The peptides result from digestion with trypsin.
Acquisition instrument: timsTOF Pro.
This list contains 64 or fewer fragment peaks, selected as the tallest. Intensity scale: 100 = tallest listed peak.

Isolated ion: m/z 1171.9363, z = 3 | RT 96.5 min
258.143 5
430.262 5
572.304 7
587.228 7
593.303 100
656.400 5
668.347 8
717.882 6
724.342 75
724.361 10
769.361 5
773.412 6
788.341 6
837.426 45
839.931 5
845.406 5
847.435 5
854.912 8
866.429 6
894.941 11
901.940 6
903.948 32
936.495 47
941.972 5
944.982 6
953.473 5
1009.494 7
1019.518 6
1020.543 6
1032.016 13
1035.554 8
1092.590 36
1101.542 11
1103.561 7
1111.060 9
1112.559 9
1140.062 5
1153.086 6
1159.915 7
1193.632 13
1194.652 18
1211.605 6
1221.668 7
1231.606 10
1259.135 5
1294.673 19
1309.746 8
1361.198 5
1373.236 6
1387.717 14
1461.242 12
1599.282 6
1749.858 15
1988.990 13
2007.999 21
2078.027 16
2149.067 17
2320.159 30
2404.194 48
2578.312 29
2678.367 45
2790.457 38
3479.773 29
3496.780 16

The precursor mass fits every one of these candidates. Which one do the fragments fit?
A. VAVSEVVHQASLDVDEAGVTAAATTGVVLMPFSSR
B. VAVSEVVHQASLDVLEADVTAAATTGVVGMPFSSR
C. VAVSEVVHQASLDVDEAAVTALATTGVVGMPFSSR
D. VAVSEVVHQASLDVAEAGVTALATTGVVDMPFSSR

VAVSEVVHQASLDVDEAGVTAAATTGVVLMPFSSR, candidate A.

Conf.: high, 99%
Peak labels: 258.143 is AVS internal, 593.303 is y5, 668.347 is b13 2+, 717.882 is b14 2+, 724.342 is y6, 837.426 is y7, 866.429 is b17-H2O 2+, 894.941 is b18-H2O 2+, 903.948 is b18 2+, 936.495 is y8, 953.473 is b19 2+, 1020.543 is b10, 1032.016 is y21-NH3 2+, 1035.554 is y9, 1092.590 is y10, 1101.542 is b23-H2O 2+, 1193.632 is y11, 1211.605 is b25 2+, 1231.606 is b26-NH3 2+, 1294.673 is y12, 1461.242 is b30 2+, 1749.858 is b17, 1988.990 is b20-H2O, 2078.027 is b21, 2149.067 is b22, 2404.194 is b25-H2O, 2578.312 is b27, 2790.457 is b29